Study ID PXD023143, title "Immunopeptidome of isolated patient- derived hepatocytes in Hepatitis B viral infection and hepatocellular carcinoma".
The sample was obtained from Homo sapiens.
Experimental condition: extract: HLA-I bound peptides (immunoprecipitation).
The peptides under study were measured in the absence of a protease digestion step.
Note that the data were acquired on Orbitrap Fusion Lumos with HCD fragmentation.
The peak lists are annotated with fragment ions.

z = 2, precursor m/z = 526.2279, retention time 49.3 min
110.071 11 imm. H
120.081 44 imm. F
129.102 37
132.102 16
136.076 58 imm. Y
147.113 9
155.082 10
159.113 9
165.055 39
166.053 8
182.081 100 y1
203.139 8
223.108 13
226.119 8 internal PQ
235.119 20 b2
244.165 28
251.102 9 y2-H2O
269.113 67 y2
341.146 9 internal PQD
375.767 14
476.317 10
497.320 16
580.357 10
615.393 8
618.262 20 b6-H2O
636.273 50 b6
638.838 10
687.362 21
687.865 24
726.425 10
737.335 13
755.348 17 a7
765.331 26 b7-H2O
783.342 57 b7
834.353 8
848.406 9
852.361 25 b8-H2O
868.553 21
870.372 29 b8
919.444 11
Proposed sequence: HPQDSAFSY
Posterior probability: 99%
Competing matches: n/a
PTMs: none; Mass error: +0.5 ppm; Bonds covered: 4 of 8; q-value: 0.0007; Protein's organism: Homo sapiens; Precursor neutral mass: 1050.441 Da; Order not shown by the fragments: H1-P2, Q3-A6